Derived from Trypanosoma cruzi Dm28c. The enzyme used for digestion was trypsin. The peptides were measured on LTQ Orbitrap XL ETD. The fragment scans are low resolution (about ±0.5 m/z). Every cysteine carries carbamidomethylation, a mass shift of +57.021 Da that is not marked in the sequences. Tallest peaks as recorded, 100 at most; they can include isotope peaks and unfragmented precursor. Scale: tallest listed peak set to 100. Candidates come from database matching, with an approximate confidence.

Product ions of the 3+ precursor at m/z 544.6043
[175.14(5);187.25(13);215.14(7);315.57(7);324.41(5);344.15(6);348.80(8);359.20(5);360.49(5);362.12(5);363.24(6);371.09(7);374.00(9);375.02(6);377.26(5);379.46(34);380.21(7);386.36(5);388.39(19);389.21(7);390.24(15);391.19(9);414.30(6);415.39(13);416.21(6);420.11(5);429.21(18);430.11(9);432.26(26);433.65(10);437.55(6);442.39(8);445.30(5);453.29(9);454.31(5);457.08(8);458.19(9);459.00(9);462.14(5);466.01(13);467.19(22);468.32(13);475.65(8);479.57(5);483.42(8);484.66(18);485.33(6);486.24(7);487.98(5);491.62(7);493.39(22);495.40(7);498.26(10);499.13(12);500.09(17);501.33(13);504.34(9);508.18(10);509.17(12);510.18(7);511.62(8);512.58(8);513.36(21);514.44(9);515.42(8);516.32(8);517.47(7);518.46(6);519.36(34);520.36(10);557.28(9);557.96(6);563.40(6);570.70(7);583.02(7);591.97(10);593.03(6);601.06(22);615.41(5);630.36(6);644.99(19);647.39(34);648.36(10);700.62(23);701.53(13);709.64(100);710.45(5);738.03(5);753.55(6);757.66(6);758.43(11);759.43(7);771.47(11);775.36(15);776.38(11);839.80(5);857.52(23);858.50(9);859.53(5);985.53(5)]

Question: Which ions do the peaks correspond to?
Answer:
m/z 709.64: y13++
m/z 379.46: b7++ or y7-H2O++
m/z 519.36: y5
m/z 647.39: y6
m/z 432.26: y4
m/z 857.52: b8
m/z 601.06: b11++
m/z 493.39: b9++
m/z 644.99: y12++
m/z 388.39: y7++
m/z 775.36: y7
m/z 187.25: a2
m/z 758.43: b7
m/z 591.97: b11-H2O++
m/z 520.36: y5 M+1
m/z 648.36: y6 M+1
m/z 557.28: b10++
m/z 858.50: b8 M+1
m/z 215.14: b2
m/z 344.15: b3
m/z 630.36: y6-NH3
m/z 414.30: y4-H2O
m/z 175.14: y1
m/z 985.53: b9

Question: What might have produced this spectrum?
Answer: TLEKNDGVQQSGAER
P(correct): 0.99

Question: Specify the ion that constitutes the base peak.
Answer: Ion: y13++. m/z: 709.64. Corresponds to the last 13 residues (EKNDGVQQSGAER), charge 2+.